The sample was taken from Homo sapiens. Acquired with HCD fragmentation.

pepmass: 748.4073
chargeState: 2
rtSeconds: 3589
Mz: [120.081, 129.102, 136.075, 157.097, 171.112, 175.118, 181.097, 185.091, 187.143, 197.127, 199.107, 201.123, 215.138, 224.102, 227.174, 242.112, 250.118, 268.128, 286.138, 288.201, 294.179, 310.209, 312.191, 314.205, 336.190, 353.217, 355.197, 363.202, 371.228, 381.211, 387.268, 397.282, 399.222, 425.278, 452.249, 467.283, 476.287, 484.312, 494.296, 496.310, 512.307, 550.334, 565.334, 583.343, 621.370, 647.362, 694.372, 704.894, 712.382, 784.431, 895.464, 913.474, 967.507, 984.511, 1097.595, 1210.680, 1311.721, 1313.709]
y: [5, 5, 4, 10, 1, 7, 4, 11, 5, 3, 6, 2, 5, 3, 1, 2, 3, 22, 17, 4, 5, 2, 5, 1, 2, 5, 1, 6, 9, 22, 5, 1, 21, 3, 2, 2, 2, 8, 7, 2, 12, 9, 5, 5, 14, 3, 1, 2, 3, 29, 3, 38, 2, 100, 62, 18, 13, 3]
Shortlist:
1. SPTLLAEYAYVLR (0.99)
PTMs: none | Formula: C70H110N16O20 | Theoretical neutral mass: 1494.8082 Da | Precursor error: -5.5 ppm | Backbone bonds with an ion: 12 of 12 | Species: Homo sapiens | Order not fixed by the main ion series: none
Peak assignments: 175.118 (y1+), 288.201 (y2+), 387.268 (y3+), 550.334 (y4+), 621.370 (y5+), 784.431 (y6+), 913.474 (y7+), 984.511 (y8+), 1097.595 (y9+), 1210.680 (y10+), 1311.721 (y11+), 704.894 (y12++), 185.091 (b2+), 286.138 (b3+), 399.222 (b4+), 512.307 (b5+), 583.343 (b6+), 712.382 (b7+), 895.464 (y7-H2O+), 647.362 (y11-H2O++), 268.128 (b3-H2O+), 381.211 (b4-H2O+), 494.296 (b5-H2O+), 565.334 (b6-H2O+), 694.372 (b7-H2O+), 157.097 (a2+), 371.228 (a4+), 484.312 (a5+), 171.112 (int PT-CO), 181.097 (int PT-H2O), 187.143 (int TL-CO), 197.127 (int TL-H2O), 199.107 (int PT), 215.138 (int TL), 227.174 (int LL), 294.179 (int PTL-H2O), 312.191 (int PTL), 425.278 (int PTLL), 496.310 (int PTLLA), 136.075 (imm. Y)